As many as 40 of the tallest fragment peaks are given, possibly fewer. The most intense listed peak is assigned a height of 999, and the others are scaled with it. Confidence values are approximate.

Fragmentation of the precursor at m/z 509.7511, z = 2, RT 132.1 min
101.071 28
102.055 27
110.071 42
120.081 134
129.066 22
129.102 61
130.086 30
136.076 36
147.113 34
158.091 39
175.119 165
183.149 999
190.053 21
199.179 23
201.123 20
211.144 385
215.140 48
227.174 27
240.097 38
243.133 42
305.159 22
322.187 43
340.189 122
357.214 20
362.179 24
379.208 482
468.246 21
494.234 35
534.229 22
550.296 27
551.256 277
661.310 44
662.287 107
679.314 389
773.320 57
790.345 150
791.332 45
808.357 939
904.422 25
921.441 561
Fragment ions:
  183.149 a2+
  808.357 y7+
  921.441 y8+
  379.208 y3+
  679.314 y6+
  211.144 b2+
  551.256 y5+
  175.119 y1+
  790.345 y7-H2O+
  120.081 imm F
  340.189 b3+
  662.287 y6-NH3+
  215.140 internal LE-CO
  791.332 y7-NH3+
  661.310 y6-H2O+
  322.187 y2+
  243.133 internal LE
  158.091 y1-NH3+
  494.234 y4+
  101.071 imm Q
  102.055 imm E
  904.422 y8-NH3+
  362.179 y3-NH3+
  534.229 y5-NH3+
  305.159 y2-NH3+
  468.246 b4+
Interpretation: PLEQGDGFR
P(correct): 99%
Close rivals: none
Elemental formula: C44H67N13O15; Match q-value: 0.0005; Protein's organism: Mus musculus; Precursor neutral mass: 1017.488 Da; Order not fixed by the main ion series: none

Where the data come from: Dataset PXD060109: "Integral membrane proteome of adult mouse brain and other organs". The sample was taken from Mus musculus. Sample conditions: genotype: wild type; material: heart; extract: integral membrane fraction (carbonate-extracted); time: adult. Digestion enzyme: trypsin.